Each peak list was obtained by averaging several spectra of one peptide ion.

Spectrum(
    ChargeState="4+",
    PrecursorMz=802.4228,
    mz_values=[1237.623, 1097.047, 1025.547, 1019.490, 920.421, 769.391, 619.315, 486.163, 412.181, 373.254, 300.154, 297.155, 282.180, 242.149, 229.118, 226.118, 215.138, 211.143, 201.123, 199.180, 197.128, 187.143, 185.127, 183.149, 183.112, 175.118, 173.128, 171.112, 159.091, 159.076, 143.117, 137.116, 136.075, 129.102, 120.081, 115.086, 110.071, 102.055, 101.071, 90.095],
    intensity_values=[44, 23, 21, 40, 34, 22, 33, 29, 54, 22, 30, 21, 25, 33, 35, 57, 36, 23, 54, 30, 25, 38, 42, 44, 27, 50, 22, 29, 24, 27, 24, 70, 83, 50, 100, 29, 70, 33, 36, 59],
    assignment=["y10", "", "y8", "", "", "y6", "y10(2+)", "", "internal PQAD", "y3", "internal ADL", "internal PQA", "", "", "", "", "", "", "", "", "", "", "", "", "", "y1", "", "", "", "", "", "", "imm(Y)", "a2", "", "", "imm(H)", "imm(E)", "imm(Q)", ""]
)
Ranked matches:
1. VGTYEELIPQADLVINLTPDKQH(cam)SDVVR (45%)
2. VGTYEELIPQADLVINLTPDKQHSD(cam)VVR (10%)
3. VGTYEELIPQADLVINLTPDK(cam)QHSDVVR (5%)

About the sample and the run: The material is from Escherichia coli. The fragments were produced by HCD.